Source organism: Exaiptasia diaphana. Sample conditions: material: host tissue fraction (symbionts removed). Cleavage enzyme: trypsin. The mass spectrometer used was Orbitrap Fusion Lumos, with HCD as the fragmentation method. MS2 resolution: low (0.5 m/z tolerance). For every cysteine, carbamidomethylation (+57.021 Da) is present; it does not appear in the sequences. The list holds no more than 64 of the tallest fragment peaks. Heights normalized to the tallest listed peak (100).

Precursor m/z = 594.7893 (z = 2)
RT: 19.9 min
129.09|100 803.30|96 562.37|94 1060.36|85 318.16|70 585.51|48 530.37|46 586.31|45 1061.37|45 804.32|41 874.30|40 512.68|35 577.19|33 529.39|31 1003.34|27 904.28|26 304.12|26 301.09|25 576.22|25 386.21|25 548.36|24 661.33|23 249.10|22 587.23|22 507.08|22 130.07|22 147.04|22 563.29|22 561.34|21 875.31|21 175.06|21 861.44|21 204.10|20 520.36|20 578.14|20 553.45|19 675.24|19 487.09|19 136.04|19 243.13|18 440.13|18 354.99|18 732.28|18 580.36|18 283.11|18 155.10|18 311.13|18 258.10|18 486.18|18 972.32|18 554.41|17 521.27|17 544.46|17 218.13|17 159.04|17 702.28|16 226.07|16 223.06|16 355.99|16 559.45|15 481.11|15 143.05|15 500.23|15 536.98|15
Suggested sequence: KGEAPCLEER, probability 99%
PTMs: only the fixed ones | Calculated mass: 1187.5605 Da | Precursor mass error: +3.0 ppm | Bonds covered: 6 of 9 | Measured neutral mass: 1187.564 Da
Peaks accounted for: 803.30 [y6], 1060.36 [y9], 585.51 [parent-H2O 2+], 1061.37 [y9 iso1], 804.32 [y6 iso1], 874.30 [y7], 1003.34 [y8], 304.12 [y2], 386.21 [b4], 875.31 [y7 iso1], 175.06 [y1]